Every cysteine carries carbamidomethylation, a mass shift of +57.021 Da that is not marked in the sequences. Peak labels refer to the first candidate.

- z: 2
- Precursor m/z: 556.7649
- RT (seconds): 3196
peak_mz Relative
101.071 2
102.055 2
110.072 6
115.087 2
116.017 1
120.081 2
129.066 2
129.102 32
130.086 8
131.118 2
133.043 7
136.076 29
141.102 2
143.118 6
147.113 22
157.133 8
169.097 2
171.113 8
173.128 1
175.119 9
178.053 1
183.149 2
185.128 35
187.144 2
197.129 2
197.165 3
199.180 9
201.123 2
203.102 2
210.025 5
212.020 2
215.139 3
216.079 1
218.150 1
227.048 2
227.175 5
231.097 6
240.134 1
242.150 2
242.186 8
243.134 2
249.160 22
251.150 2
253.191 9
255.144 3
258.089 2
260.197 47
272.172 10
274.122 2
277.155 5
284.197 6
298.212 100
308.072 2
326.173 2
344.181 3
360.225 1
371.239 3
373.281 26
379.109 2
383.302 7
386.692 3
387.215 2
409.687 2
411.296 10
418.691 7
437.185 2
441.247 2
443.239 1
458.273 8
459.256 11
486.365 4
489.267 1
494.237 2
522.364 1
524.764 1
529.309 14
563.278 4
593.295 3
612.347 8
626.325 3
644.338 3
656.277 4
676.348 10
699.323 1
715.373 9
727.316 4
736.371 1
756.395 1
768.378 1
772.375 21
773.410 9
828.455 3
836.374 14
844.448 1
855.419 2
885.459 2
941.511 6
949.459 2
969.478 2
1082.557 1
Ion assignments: {"175.119": "y1", "272.172": "y2", "371.239": "y3", "458.273": "y4", "529.309": "y5", "676.348": "y6", "836.374": "y7", "418.691": "y7²⁺", "949.459": "y8", "277.155": "b2", "437.185": "b3", "255.144": "y2-NH3", "441.247": "y4-NH3", "612.347": "y6-CH4SO", "772.375": "y7-CH4SO", "386.692": "y7-CH4SO²⁺", "409.687": "y7-H2O²⁺", "885.459": "y8-CH4SO", "249.160": "a2", "524.764": "prec-CH4SO²⁺", "379.109": "int CM[+15.9949]A", "133.043": "Imm-C(cam)", "136.076": "Imm-Y"}
Leading candidate: YLCM[+15.9949]ASVPR (0.99)
Modifications: oxidation on M4; Mass error: -0.2 ppm; Share of listed intensity explained: 27%; Bond coverage: 8 of 8; From protein: Cell surface glycoprotein MUC18 (Mcam, Q8R2Y2); Protein positions: 407-415; Taxon: Mus musculus; Measured neutral mass: 1111.515 Da; Residues the ladder does not order: none

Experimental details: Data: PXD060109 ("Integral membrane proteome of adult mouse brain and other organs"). Species: Mus musculus. Experimental condition: genotype: wild type; material: lung; extract: integral membrane fraction (carbonate-extracted); time: adult. Digested with trypsin.